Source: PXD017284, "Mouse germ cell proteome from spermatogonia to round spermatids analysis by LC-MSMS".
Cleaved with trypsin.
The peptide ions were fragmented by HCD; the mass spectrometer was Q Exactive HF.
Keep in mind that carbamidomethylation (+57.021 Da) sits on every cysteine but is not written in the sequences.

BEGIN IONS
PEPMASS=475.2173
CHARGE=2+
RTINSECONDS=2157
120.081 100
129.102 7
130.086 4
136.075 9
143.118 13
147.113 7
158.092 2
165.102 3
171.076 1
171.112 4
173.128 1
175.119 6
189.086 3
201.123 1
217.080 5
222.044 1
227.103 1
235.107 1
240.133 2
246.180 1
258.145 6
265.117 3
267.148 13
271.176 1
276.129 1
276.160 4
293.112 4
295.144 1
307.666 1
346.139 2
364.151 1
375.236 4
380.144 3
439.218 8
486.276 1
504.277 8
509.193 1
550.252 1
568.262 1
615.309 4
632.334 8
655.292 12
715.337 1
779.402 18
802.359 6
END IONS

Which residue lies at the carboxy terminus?
It is lysine (K).

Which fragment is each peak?
ion	m/z
y1	147.113
y3	439.218
y4	568.262
y5	655.292
y6	802.359
b2	295.144
y1-H2O	129.102
y1-NH3	130.086
y2-H2O	258.145
y4-H2O	550.252
a2	267.148
internal SE-CO	189.086
internal SE	217.080
internal FS	235.107
internal EY-CO	265.117
internal EY	293.112
internal FSE-H2O	346.139
internal FSE	364.151
internal SEY	380.144
F immonium	120.081
Y immonium	136.075

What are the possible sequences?
FFSEYEK
Confidence in the match: almost certain